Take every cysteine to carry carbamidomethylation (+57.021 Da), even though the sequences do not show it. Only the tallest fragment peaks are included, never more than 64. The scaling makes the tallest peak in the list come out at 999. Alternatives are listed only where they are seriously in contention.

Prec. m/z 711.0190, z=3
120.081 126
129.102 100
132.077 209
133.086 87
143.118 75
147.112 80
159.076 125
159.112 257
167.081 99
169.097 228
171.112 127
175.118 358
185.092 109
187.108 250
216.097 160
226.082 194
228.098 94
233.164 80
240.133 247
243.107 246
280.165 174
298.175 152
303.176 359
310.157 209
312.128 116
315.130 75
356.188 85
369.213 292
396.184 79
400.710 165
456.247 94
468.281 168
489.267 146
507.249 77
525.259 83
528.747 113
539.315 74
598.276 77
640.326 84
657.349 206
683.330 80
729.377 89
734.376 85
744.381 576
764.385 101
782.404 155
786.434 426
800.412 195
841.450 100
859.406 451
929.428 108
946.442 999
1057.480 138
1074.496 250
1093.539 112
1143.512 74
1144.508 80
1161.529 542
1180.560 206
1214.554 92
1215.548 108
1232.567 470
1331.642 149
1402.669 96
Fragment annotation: 175.118 = y1 +R, 303.176 = y2 +Q, 657.349 = y3 +K[Biotin], 744.381 = y4 +S, 859.406 = y5 +D, 946.442 = y6 +S, 1074.496 = y7 +Q, 1161.529 = y8 +S, 1232.567 = y9 +A, 1331.642 = y10 +V, 1402.669 = y11 +A, 187.108 = b2 +VS, 729.377 = b8, 800.412 = b9 +A, 640.326 = y3-NH3, 1057.480 = y7-NH3, 528.747 = y7-H2O++, 1143.512 = y8-H2O, 1144.508 = y8-NH3, 1214.554 = y9-H2O, 1215.548 = y9-NH3, 169.097 = b2-H2O, 240.133 = b3-H2O, 598.276 = b7-H2O, 782.404 = b9-H2O, 159.112 = a2, 143.118 = int AV-CO, 159.076 = int SA, 167.081 = int SP-H2O, 171.112 = int AV, 185.092 = int SP, 216.097 = int SQ, 280.165 = int PSL-H2O, 298.175 = int PSL, 369.213 = int PSLA, 468.281 = int PSLAV, 539.315 = int PSLAVA
Candidate: VSASSPSLAVASQSDSK[Biotin]QR, probable, 90%
Precursor mass error: -1.1 ppm
Explained intensity: 70%
Backbone bonds with an ion: 12 of 18
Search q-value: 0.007
Source protein: Glucocorticoid receptor (NR3C1, P04150)
Protein positions: 41-59
Observed mass: 2130.035 Da
Stretches of unproven order: V1-S2, A3-L8

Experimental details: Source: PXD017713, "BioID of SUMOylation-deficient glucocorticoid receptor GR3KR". Source species: Homo sapiens. Conditions of this sample: strain: Flp-In 293 T-REx; material: cells; genotype: BirA*-GR3KR SUMOylation-deficient glucocorticoid receptor (K277,293,703R), tetracycline-inducible; treatment: dexamethasone; time: 6 h; extract: Strep-Tactin biotin pull-down. Enzymatic digestion was performed using trypsin. The instrument in this experiment was LTQ Orbitrap Elite; ions were fragmented by HCD.